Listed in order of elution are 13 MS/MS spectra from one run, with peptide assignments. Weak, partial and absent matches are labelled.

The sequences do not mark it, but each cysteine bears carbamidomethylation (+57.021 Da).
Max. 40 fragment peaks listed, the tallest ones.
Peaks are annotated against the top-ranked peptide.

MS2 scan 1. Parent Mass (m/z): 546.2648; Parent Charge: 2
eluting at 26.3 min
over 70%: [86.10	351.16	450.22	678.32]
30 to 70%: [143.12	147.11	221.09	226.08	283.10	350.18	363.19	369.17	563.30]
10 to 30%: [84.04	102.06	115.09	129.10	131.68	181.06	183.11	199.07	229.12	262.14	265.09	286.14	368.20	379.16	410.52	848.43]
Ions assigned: 147.11 y1+, 262.14 y2+, 363.19 y3+, 450.22 y4+, 563.30 y5+, 678.32 y6+, 848.43 y8+, 129.10 y1-H2O+, 226.08 b2-H2O+, 283.10 b3-H2O+, 102.06 a1+, 229.12 internal ID, 84.04 immonium E-H2O, 86.10 immonium L/I
What it could be: {"ENGIDLSTDK": 0.99}
Bond coverage: 7 of 9; Organism: Streptococcus pneumoniae; Observed mass: 1090.515 Da

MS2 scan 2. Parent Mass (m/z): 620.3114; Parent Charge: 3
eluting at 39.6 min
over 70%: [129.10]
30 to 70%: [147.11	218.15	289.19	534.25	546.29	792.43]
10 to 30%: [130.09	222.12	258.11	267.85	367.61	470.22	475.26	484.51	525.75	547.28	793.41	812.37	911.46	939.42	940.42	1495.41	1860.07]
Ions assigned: 147.11 y1+, 218.15 y2+, 289.19 y3+, 475.26 y5+, 546.29 y6+, 792.43 y8+, 470.22 b9++, 534.25 b10++, 129.10 y1-H2O+, 130.09 y1-NH3+, 525.75 b10-NH3++
What it could be: {"KYGAHGTSHQFVAGEAAK": 0.90}
Bond coverage: 7 of 17; Organism: Streptococcus pneumoniae; Observed mass: 1857.912 Da

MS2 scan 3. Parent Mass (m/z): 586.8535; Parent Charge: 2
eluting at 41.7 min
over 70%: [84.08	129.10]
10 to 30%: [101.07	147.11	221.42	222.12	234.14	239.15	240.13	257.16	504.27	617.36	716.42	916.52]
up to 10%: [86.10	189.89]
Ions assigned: 147.11 y1+, 234.14 y2+, 504.27 y5+, 617.36 y6+, 716.42 y7+, 916.52 y9+, 257.16 b2+, 129.10 y1-H2O+, 239.15 b2-H2O+, 240.13 b2-NH3+, 84.08 immonium K-NH3, 86.10 immonium L/I, 101.07 immonium Q
What it could be: {"KQTVVINGVSK": 0.99}
Bond coverage: 6 of 10; Organism: Streptococcus pneumoniae; Observed mass: 1171.692 Da

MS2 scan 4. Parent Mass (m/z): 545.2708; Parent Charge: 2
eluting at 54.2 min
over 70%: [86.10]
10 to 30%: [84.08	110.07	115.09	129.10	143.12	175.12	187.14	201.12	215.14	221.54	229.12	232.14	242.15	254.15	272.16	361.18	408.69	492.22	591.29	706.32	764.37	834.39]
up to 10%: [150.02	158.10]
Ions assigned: 175.12 y1+, 232.14 y2+, 361.18 y3+, 492.22 y4+, 591.29 y5+, 706.32 y6+, 115.09 a2+, 242.15 internal IQ, 86.10 immonium L/I
What it could be: {"AAIQDVMEGR": 0.99}
Bond coverage: 6 of 9; Organism: Streptococcus pneumoniae; Observed mass: 1088.527 Da

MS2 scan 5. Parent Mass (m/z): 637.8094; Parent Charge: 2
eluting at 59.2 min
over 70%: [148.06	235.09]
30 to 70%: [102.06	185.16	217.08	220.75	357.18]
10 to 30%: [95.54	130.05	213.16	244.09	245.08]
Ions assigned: 148.06 y1+, 235.09 y2+, 213.16 b2+, 130.05 y1-H2O+, 217.08 y2-H2O+, 185.16 a2+, 244.09 internal EN, 245.08 internal DE, 357.18 internal ENL, 102.06 immonium E
What it could be: {"LVDENLNELSE": 0.90}
Bond coverage: 3 of 10; Organism: Streptococcus pneumoniae; Observed mass: 1273.604 Da

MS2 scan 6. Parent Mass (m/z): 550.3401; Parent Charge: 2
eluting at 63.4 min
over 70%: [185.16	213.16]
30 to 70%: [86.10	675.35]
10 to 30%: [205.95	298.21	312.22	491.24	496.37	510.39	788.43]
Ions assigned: 491.24 y4+, 213.16 b2+, 312.22 b3+, 185.16 a2+, 86.10 immonium L/I
What it could be: {"VLVLALSQEK": 0.90}
Bond coverage: 3 of 9; Organism: Streptococcus pneumoniae; Observed mass: 1098.666 Da

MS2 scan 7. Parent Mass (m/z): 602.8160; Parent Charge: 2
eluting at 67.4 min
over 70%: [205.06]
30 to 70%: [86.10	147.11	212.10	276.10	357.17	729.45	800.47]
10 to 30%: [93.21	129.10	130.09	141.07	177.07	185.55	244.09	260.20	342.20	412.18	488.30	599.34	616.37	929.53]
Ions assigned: 147.11 y1+, 260.20 y2+, 488.30 y4+, 616.37 y5+, 729.45 y6+, 929.53 y8+, 205.06 b2+, 276.10 b3+, 129.10 y1-H2O+, 130.09 y1-NH3+, 599.34 y5-NH3+, 141.07 b2-CH4SO+, 212.10 b3-CH4SO+, 177.07 a2+, 244.09 internal QD, 342.20 internal DLL, 86.10 immonium L/I
What it could be: {"M[+15.9949]GAEAIQDLLK": 0.99}
Bond coverage: 7 of 10; Organism: Streptococcus pneumoniae; Observed mass: 1203.617 Da

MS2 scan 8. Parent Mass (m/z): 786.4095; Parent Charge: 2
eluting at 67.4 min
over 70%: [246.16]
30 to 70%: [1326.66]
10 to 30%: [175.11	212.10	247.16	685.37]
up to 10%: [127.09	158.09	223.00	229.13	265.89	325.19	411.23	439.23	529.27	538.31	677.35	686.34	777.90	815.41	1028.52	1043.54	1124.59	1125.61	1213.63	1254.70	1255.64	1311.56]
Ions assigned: 246.16 y2+, 529.27 y5+, 685.37 y6+, 1043.54 b9+, 1326.66 b12+, 158.09 y1-NH3+, 229.13 y2-NH3+, 815.41 y7-NH3+, 1028.52 y9-NH3+, 1255.64 y11-NH3+, 777.90 p-NH3++, 212.10 internal PN, 325.19 internal PNL, 439.23 internal PNLN
What it could be: {"AMPNLNVFRPADAR": 0.60}
Observed mass: 1570.804 Da

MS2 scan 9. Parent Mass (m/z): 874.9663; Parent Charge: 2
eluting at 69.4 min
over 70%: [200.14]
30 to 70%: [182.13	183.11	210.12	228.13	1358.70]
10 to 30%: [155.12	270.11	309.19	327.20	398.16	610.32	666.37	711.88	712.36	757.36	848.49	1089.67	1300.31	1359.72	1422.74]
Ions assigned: 666.37 y6+, 1422.74 y13+, 711.88 y13++, 228.13 b2+, 327.20 b3+, 848.49 y8-CH4SO+, 210.12 b2-H2O+, 309.19 b3-H2O+, 200.14 a2+, 270.11 internal PGD, 610.32 internal PGDQLV
What it could be: {"QVVPGDQLVM[+15.9949]TATFVK": 0.60}
Observed mass: 1747.918 Da

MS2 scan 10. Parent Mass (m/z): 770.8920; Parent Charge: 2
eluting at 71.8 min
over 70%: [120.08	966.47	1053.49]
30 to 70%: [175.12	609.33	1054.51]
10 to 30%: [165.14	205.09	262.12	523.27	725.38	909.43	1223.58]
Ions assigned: 175.12 y1+, 609.33 y5+, 909.43 y8+, 966.47 y9+, 1053.49 y10+, 1223.58 y12+, 205.09 internal GF, 262.12 internal GFG, 120.08 immonium F
What it could be: {"LGFGLSGNADSFTVR": 0.90}
Bond coverage: 6 of 14; Organism: Streptococcus pneumoniae; Observed mass: 1539.769 Da

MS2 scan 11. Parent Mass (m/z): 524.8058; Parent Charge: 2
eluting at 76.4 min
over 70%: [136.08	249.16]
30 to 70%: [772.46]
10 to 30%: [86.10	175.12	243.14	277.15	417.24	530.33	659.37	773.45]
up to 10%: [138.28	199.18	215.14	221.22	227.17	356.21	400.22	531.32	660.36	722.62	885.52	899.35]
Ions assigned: 175.12 y1+, 417.24 y3+, 530.33 y4+, 659.37 y5+, 772.46 y6+, 885.52 y7+, 277.15 b2+, 400.22 y3-NH3+, 249.16 a2+, 199.18 internal LL-CO, 227.17 internal LL, 356.21 internal LLE, 86.10 immonium L/I, 136.08 immonium Y
What it could be: {"YLLEILER": 0.99}
Bond coverage: 6 of 7; Organism: Streptococcus pneumoniae; Observed mass: 1047.597 Da

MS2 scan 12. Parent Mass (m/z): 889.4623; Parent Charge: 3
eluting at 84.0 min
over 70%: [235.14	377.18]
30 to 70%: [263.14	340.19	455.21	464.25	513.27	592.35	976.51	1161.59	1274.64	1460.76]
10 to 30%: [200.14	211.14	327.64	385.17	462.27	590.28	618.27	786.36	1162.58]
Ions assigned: 464.25 y4+, 592.35 y5+, 976.51 y9+, 1161.59 y11+, 263.14 b2+, 377.18 b3+, 235.14 a2+, 211.14 internal LP, 340.19 internal PLE, 385.17 internal PTAD, 455.21 internal PLED, 513.27 internal PTADK
What it could be: {"YVNLPLEDYVSVINAPTADKPYGK": 0.90}
Bond coverage: 6 of 23; Organism: Streptococcus pneumoniae; Observed mass: 2665.365 Da

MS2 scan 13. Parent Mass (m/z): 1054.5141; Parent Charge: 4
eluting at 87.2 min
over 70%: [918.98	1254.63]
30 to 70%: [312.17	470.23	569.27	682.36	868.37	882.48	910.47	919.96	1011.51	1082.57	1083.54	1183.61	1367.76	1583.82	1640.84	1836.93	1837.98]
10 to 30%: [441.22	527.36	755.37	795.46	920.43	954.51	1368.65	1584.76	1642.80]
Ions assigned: 312.17 y2+, 441.22 y3+, 569.27 y4+, 682.36 y5+, 795.46 y6+, 882.48 y7+, 1011.51 y8+, 1082.57 y9+, 1183.61 y10+, 1254.63 y11+, 1583.82 y14+, 1640.84 y15+, 1836.93 y17+, 918.98 y17++, 954.51 y18++, 868.37 b7+, 910.47 y17-NH3++, 470.23 internal PVGTD
What it could be: {"FISDYNQPISNHM[+15.9949]TSENLVTAPVGTDLATAESILQEHR": 0.90}
Bond coverage: 15 of 37; Organism: Streptococcus pneumoniae; Observed mass: 4214.027 Da

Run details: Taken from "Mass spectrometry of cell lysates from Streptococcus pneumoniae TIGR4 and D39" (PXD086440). Species listed for the study: Streptococcus pneumoniae TIGR4 and Streptococcus pneumoniae D39. Experimental condition: strain: D39; genotype: wild type; material: cell lysate; extract: size-exclusion fractions 4-5, >10 kDa, SDS-PAGE band. Peptides were generated by digestion with trypsin. The data come from Q Exactive HF.